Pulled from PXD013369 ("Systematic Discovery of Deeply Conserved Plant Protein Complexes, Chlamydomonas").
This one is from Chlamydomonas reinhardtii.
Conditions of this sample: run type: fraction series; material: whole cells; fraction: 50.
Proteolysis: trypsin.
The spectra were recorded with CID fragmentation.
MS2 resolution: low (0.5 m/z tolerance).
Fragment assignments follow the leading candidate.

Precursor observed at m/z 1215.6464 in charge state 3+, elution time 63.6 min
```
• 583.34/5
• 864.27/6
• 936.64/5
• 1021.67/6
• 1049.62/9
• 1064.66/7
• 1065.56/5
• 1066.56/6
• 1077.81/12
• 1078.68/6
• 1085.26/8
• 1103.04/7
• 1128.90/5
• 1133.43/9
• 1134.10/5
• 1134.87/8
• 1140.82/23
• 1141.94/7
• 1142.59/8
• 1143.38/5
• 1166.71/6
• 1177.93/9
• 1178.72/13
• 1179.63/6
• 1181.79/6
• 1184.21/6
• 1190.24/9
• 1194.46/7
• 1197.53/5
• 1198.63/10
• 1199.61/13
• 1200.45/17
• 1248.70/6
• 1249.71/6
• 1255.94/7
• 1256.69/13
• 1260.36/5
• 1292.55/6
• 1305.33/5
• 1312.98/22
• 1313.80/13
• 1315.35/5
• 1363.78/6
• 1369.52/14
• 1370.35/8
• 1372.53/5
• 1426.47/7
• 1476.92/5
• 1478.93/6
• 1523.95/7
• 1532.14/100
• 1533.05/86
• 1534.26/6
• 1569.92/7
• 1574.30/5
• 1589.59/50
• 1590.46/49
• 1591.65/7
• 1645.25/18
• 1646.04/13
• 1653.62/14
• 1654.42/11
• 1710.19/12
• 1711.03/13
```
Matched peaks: 936.64 -> y7, 1064.66 -> y8 +Q, 1248.70 -> y10 +AI, 1363.78 -> y11 +D, 1476.92 -> y12 +L, 1077.81 -> y18(2+), 1312.98 -> y22(2+), 1369.52 -> y23(2+) +L, 1532.14 -> y26(2+) +PDL, 1589.59 -> y27(2+) +D, 1653.62 -> y28(2+) +Q, 1710.19 -> y29(2+) +L, 583.34 -> b5, 1021.67 -> b9, 1085.26 -> b19(2+), 1190.24 -> b21-18(2+), 1177.93 -> y30(3+) or y9, 1199.61 -> y20(2+) or b21(2+), 1065.56 -> y8+i, 1249.71 -> y10+i
Sequence: LLLQDPDLLLLDEPTNHLDLDAIQWLEGYLR (confidence 99%)
Mods: none
Chemical formula: C167H262N40O51
Theoretical neutral mass: 3643.9138 Da
Error: +1.0 ppm
Taxon: Chlamydomonas reinhardtii